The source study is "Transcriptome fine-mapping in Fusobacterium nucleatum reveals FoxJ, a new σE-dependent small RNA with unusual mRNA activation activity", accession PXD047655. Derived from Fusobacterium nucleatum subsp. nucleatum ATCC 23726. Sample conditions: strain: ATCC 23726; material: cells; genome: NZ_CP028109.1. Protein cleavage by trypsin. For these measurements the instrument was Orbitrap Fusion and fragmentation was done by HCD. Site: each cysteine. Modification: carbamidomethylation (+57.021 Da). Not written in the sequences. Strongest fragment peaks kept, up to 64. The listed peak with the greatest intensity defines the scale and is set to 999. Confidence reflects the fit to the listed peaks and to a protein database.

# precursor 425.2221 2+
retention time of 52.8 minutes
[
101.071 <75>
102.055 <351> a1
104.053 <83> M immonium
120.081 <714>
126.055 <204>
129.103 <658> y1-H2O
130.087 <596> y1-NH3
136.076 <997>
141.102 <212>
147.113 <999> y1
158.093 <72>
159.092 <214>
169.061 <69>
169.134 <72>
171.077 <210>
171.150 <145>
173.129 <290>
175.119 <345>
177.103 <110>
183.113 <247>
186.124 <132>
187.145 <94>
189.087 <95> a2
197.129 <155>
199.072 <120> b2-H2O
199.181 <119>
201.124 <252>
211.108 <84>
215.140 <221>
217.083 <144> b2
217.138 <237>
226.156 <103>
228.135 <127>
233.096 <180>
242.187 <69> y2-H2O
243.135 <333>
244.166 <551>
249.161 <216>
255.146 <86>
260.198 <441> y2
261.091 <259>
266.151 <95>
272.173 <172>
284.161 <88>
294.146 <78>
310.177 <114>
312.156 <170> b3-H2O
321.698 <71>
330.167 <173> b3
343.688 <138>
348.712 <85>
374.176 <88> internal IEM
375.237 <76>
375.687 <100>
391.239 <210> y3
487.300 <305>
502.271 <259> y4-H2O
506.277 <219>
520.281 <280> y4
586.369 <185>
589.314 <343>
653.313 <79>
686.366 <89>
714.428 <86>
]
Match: ESIEMIK
Confidence: 0.99
Formula: C36H64N8O13S | Theoretical neutral mass: 848.4314 Da | Explained intensity: 33% | Species: Fusobacterium nucleatum | Order not shown by the fragments: E1-S2